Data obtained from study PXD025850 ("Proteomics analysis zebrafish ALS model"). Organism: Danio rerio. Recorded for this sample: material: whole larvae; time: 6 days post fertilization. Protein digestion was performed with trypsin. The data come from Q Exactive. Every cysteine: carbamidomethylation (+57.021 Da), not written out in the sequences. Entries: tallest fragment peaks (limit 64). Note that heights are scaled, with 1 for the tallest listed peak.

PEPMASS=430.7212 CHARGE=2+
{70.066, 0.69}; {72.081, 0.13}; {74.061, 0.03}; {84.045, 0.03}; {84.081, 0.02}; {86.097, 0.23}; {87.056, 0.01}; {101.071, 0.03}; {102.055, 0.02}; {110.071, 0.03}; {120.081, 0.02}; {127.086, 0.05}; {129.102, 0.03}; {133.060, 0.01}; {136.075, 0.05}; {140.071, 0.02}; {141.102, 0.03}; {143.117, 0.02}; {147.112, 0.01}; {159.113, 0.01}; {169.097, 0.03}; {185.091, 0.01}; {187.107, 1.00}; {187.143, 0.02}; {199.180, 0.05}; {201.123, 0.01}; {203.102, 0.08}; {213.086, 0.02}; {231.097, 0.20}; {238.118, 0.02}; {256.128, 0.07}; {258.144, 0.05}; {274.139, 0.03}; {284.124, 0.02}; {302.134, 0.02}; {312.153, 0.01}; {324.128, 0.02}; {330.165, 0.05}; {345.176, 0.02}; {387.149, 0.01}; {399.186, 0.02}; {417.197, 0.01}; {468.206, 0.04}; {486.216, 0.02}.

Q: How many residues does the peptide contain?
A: The peptide has 9 residues.

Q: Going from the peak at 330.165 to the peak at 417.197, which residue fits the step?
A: That is a gap of 87.032, so it matches serine (S) (residue mass 87.032).

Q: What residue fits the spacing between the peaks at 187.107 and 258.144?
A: A gap of 71.037 fits alanine (A), residue mass 71.037.

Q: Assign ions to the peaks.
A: 187.107 -> y2; 258.144 -> y3; 231.097 -> b2; 330.165 -> b3; 417.197 -> b4; 169.097 -> y2-H2O; 213.086 -> b2-H2O; 312.153 -> b3-H2O; 399.186 -> b4-H2O; 486.216 -> b5-H2O; 74.061 -> a1; 203.102 -> a2; 256.128 -> int VSS-H2O; 274.139 -> int VSS; 345.176 -> int SSVA; 70.066 -> P immonium; 72.081 -> V immonium; 84.045 -> E-H2O immonium; 102.055 -> E immonium

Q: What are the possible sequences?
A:
- TEVSSVAPA 99%

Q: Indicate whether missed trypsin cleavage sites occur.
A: None.

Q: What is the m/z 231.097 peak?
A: The annotation at m/z 231.097 is b2, which stands for the first 2 residues (TE), charge 1+.